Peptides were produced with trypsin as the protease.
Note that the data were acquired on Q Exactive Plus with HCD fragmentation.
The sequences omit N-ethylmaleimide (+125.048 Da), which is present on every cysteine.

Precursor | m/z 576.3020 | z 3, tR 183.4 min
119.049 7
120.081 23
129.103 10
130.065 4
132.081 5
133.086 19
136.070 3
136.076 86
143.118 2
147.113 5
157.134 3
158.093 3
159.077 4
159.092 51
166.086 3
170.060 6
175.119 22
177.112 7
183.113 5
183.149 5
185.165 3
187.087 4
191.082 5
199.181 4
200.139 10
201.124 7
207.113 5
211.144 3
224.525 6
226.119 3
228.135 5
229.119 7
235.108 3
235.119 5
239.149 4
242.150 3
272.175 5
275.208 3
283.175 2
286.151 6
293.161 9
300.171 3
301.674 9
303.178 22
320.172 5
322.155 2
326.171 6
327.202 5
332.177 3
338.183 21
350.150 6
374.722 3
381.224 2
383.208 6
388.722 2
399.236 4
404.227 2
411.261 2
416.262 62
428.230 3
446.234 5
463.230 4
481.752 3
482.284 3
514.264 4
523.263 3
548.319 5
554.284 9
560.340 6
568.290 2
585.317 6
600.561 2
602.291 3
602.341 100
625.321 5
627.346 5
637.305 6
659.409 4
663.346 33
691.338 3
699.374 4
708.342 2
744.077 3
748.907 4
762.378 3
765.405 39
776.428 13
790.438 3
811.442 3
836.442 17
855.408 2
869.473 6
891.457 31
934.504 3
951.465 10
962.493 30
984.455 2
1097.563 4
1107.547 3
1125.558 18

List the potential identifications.
SLHPLDIDAYWLQR
Reliability: 0.99

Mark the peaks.
175.119 (y1); 303.178 (y2); 416.262 (y3); 602.341 (y4); 301.674 (y4++); 765.405 (y5); 383.208 (y5++); 836.442 (y6); 951.465 (y7); 201.124 (b2); 338.183 (b3); 548.319 (b5); 663.346 (b6); 332.177 (b6++); 776.428 (b7); 388.722 (b7++); 891.457 (b8); 446.234 (b8++); 962.493 (b9); 481.752 (b9++); 1125.558 (b10); 158.093 (y1-NH3); 286.151 (y2-NH3); 399.236 (y3-NH3); 585.317 (y4-NH3); 293.161 (y4-NH3++); 183.113 (b2-H2O); 320.172 (b3-H2O); 1107.547 (b10-H2O); 934.504 (a9); 1097.563 (a10); 183.149 (int(PL-CO)); 207.113 (int(AY-CO)); 211.144 (int(PL)); 229.119 (int(LD)); 235.108 (int(AY)); 235.119 (int(HP)); 242.150 (int(LQ)); 272.175 (int(WL-CO)); 300.171 (int(WL)); 322.155 (int(YW-CO)); 326.171 (int(PLD)); 350.150 (int(YW)); 428.230 (int(WLQ)); 463.230 (int(HPLD)); 554.284 (int(PLDID)); 625.321 (int(PLDIDA)); 136.076 (Y immonium); 159.092 (W immonium)

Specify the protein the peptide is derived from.
U5 small nuclear ribonucleoprotein 200 kDa helicase (Brr2, Q9VUV9), residues 262 to 275.

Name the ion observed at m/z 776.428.
The peak at m/z 776.428 is the ion b7, which here means the first 7 residues (SLHPLDI), charge 1+.